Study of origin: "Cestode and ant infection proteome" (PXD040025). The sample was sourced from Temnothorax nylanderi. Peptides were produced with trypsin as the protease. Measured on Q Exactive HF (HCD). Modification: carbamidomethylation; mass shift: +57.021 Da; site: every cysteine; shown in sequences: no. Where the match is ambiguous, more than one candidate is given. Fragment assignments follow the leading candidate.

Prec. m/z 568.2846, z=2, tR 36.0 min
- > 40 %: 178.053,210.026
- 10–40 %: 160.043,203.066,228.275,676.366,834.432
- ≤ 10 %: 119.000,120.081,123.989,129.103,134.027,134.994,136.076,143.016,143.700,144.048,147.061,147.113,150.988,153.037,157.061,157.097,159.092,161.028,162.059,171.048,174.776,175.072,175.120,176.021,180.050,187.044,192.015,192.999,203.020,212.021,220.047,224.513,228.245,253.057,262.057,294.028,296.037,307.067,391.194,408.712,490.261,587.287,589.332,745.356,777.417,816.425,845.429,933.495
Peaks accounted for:
y1	175.120
y3	391.194
y4	490.261
y5	589.332
y6	676.366
y7	777.417
y8	834.432
y9	933.495
b2	203.066
y8-H2O	816.425
y8-H2O++	408.712
a2	175.072
Peptide: SDVGTSVVSER
Confidence in the match: confident
Modified residues: none | Explained intensity: 26% | Residues the ladder does not order: S1-D2, S9-E10